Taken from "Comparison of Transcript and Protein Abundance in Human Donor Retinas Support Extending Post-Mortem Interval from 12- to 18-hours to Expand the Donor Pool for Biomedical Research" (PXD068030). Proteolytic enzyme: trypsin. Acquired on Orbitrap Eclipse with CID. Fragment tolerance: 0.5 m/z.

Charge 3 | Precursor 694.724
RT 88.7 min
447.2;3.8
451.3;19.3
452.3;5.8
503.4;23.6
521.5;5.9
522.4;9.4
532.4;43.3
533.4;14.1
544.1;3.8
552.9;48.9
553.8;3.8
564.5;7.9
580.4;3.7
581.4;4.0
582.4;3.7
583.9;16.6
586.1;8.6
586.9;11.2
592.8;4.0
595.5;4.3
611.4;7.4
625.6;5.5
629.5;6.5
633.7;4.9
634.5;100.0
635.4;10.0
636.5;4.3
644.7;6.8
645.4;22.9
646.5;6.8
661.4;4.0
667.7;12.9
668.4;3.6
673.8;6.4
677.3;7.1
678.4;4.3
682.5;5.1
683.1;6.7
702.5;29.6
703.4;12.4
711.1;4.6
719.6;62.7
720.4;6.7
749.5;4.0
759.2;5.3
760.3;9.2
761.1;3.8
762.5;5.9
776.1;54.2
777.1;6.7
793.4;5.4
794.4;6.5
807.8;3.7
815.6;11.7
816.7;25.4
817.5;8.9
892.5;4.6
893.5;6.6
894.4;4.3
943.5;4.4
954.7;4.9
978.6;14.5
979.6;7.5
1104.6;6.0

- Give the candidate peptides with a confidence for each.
  (tmtpro)-ETVQNEVYLGLPIFR (firm, 99%)

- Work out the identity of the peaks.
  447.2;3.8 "unknown"
451.3;19.3 "unknown"
452.3;5.8 "unknown"
503.4;23.6 "b(6)^2+"
521.5;5.9 "unknown"
522.4;9.4 "unknown"
532.4;43.3 "y(4)"
533.4;14.1 "y(4) isotope"
544.1;3.8 "unknown"
552.9;48.9 "b(7)^2+"
553.8;3.8 "unknown"
564.5;7.9 "unknown"
580.4;3.7 "unknown"
581.4;4.0 "unknown"
582.4;3.7 "unknown"
583.9;16.6 "unknown"
586.1;8.6 "unknown"
586.9;11.2 "unknown"
592.8;4.0 "unknown"
595.5;4.3 "unknown"
611.4;7.4 "unknown"
625.6;5.5 "unknown"
629.5;6.5 "unknown"
633.7;4.9 "unknown"
634.5;100.0 "b(8)^2+"
635.4;10.0 "unknown"
636.5;4.3 "unknown"
644.7;6.8 "unknown"
645.4;22.9 "y(5)"
646.5;6.8 "y(5) isotope"
661.4;4.0 "unknown"
667.7;12.9 "unknown"
668.4;3.6 "unknown"
673.8;6.4 "unknown"
677.3;7.1 "unknown"
678.4;4.3 "unknown"
682.5;5.1 "unknown"
683.1;6.7 "unknown"
702.5;29.6 "y(6)"
703.4;12.4 "y(6) isotope"
711.1;4.6 "unknown"
719.6;62.7 "b(10)^2+"
720.4;6.7 "unknown"
749.5;4.0 "unknown"
759.2;5.3 "unknown"
760.3;9.2 "unknown"
761.1;3.8 "unknown"
762.5;5.9 "b(4)"
776.1;54.2 "b(11)^2+"
777.1;6.7 "unknown"
793.4;5.4 "unknown"
794.4;6.5 "unknown"
807.8;3.7 "unknown"
815.6;11.7 "y(7)"
816.7;25.4 "unknown"
817.5;8.9 "unknown"
892.5;4.6 "unknown"
893.5;6.6 "unknown"
894.4;4.3 "unknown"
943.5;4.4 "unknown"
954.7;4.9 "unknown"
978.6;14.5 "y(8)"
979.6;7.5 "y(8) isotope"
1104.6;6.0 "b(7)"

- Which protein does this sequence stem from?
  Splicing factor YJU2 (YJU2, Q9BW85), residues 61 to 75.

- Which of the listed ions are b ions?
  b4, b6, b7, b8, b10 and b11.

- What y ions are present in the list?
  y4, y5, y6, y7 and y8.

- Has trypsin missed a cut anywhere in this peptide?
  Missed sites: 0.